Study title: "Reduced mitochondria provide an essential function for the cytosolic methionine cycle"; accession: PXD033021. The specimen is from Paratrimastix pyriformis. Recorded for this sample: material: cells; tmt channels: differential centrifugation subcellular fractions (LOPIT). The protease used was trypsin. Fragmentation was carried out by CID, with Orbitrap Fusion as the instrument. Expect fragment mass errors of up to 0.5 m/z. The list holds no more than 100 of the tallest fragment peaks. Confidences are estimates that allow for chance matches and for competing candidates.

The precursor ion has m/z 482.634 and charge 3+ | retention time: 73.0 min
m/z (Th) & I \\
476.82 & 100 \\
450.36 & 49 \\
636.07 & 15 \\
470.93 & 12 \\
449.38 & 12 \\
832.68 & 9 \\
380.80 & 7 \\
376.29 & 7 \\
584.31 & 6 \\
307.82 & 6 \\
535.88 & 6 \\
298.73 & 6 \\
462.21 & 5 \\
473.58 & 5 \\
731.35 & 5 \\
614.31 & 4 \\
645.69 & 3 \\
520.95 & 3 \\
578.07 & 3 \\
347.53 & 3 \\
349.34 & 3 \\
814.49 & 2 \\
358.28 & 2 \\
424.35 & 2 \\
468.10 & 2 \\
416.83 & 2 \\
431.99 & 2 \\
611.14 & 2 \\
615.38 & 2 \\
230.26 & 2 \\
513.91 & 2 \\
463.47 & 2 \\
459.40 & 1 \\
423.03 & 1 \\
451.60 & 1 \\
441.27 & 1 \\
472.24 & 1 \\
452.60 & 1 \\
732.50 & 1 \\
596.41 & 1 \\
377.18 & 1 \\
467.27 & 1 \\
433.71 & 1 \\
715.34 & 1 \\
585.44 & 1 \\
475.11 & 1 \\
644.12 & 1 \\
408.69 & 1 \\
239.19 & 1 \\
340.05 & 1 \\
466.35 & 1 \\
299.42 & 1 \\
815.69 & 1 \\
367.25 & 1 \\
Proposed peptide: [TMT6plex]-QLIFTHTK[TMT6plex]
Certainty: confident
PTMs: a TMT 6/10/11-plex tag on the N-terminus and a TMT 6/10/11-plex tag on K8; Molecular formula: C62[13C]8H114N14[15N]2O16; Theoretical neutral mass: 1444.8808 Da; Share of listed intensity explained: 47%; Bond coverage: 4 of 7; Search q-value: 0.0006; Protein: Hect e3 ubiquitin (PAPYR_5611, A0ABQ8UHC6)
Peaks accounted for:
307.82,y3++
376.29,y1
377.18,y1 13C
416.83,b5++
431.99,y5++
476.82,precursor-H2O+++
584.31,b3
585.44,b3 13C
614.31,y3
615.38,y3 13C
731.35,b4
732.50,b4 13C
814.49,b5-H2O
832.68,b5